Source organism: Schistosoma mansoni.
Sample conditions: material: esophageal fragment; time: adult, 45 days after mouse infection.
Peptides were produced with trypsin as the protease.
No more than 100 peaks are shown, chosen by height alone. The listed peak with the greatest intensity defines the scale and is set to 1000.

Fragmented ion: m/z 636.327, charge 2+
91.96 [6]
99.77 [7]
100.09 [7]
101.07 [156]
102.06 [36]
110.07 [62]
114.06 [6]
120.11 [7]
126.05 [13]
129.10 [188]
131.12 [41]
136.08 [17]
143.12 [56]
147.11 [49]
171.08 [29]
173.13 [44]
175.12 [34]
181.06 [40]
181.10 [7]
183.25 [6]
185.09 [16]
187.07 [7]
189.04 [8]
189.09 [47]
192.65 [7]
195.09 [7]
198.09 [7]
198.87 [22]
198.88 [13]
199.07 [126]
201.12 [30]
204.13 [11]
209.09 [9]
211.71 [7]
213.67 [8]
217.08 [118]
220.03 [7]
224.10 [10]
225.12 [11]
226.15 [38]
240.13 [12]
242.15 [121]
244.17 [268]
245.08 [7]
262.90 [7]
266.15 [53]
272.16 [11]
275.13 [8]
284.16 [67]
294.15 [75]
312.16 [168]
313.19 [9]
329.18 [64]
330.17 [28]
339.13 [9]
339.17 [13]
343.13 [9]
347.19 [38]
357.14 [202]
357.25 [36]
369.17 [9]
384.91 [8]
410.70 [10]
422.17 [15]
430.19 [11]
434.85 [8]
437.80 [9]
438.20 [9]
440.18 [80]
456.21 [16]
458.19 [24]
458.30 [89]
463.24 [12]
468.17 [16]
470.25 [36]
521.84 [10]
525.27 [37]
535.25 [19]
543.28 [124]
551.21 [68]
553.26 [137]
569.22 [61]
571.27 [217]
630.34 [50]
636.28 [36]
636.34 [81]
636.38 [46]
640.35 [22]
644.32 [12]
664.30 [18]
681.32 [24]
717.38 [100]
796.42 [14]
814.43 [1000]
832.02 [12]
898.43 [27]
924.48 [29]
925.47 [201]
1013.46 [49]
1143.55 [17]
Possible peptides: {"ESIQPSGDTLPK": "very high, 99%"}
Modified residues: none
Molecular formula: C54H90N14O21
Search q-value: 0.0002
Order not shown by the fragments: E1-S2, G7-D8
Interpreted peaks: 147.11 is y1, 244.17 is y2, 357.25 is y3, 458.30 is y4, 630.34 is y6, 717.38 is y7, 814.43 is y8, 217.08 is b2, 330.17 is b3, 129.10 is y1-H2O, 226.15 is y2-H2O, 796.42 is y8-H2O, 924.48 is y9-H2O, 925.47 is y9-NH3, 199.07 is b2-H2O, 312.16 is b3-H2O, 681.32 is b7-H2O, 102.06 is a1, 189.09 is a2, 173.13 is int. SI-CO, 185.09 is int. PS, 201.12 is int. SI, 242.15 is int. IQ, 329.18 is int. SIQ, 357.14 is int. PSGD, 458.19 is int. PSGDT, 571.27 is int. PSGDTL, 101.07 is imm Q